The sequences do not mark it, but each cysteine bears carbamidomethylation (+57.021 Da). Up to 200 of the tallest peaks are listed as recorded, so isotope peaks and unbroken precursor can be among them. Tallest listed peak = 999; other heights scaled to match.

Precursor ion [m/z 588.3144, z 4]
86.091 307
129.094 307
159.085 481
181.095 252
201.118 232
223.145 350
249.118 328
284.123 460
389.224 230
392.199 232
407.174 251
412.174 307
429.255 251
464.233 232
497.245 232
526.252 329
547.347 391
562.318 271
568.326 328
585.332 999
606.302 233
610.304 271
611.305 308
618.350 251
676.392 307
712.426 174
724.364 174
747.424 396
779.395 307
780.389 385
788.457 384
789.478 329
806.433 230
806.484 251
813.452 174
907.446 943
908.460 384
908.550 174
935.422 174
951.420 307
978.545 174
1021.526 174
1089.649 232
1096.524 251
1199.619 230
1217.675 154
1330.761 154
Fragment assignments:
y5	547.347
y7 +EA	747.424
y8 +C	907.446
y13 2+	724.364
b7	806.484
b11	1217.675
b12 +L	1330.761
b7-H2O	788.457
b11-H2O	1199.619
int. PGE	284.123
Top hit: EVTLHLLPGEQLLCEASTVLK 90%
Modified residues: only the fixed ones; Molecular formula: C104H176N26O33S; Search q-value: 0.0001; Source protein: Myotubularin-related protein 12 (MTMR12, Q9C0I1); Organism: Homo sapiens; Order not fixed by the main ion series: E1-L7, G9-Q11, E15-A16, S17-K21

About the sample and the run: The sample under study is from Homo sapiens. Tryptic digest of 4 µg cell lysate injected directly onto a 2 m, 100 µm i.d. monolithic silica C18 capillary column; 8 h gradient at 500 nL/min; TripleTOF 5600; triplicate measurements. Digestion enzyme: trypsin. Data were collected on TripleTOF 5600.